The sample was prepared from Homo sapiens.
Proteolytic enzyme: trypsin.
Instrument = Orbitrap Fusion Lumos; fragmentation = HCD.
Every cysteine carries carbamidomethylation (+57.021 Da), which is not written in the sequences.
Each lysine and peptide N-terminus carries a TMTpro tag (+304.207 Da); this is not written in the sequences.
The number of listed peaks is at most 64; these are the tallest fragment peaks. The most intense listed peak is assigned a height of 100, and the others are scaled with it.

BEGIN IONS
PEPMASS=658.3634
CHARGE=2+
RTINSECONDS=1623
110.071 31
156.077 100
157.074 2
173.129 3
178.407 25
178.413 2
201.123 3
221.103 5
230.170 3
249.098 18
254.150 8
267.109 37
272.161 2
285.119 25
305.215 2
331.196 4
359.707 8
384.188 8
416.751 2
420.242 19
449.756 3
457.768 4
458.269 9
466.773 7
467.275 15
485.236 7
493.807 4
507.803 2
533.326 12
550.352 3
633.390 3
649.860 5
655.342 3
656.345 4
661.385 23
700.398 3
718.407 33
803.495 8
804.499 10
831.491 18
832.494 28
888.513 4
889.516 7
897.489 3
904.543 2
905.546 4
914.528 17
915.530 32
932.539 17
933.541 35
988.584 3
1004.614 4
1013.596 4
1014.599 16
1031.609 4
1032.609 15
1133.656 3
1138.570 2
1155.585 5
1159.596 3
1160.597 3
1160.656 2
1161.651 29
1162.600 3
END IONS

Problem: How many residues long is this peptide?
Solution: The peptide has 9 residues.

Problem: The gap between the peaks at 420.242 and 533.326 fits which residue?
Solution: For a gap of 113.084, the match is leucine or isoleucine (L/I), with residue mass 113.084.

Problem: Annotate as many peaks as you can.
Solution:
  110.07 imm(H)
  156.08 y1
  173.13 int(TV-28)
  201.12 int(TV)
  254.15 int(GLT-18)
  267.11 y2-18
  272.16 int(GLT)
  285.12 y2
  305.22 whole tag
  384.19 y3
  420.24 b1
  485.24 y4
  533.33 b2
  633.39 a3
  655.34 y6
  661.39 b3
  700.40 b4-18
  718.41 b4
  803.50 a5
  831.49 b5
  904.54 a6
  914.53 b6-18
  932.54 b6
  1013.60 b7-18
  1031.61 b7
  1160.66 b8

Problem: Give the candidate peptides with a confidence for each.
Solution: DLQGLTVEH (0.99)

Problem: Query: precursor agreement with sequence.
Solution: Calculated m/z: 658.3625; error: +1.4 ppm.

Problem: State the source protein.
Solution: U4/U6.U5 tri-snRNP-associated protein 1 (SART1, O43290), residues 253 to 261.

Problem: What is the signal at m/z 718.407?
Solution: Peak at m/z 718.407, assigned b4: the first 4 residues (DLQG), charge 1+.

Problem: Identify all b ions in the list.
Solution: b1, b2, b3, b4, b5, b6, b7 and b8.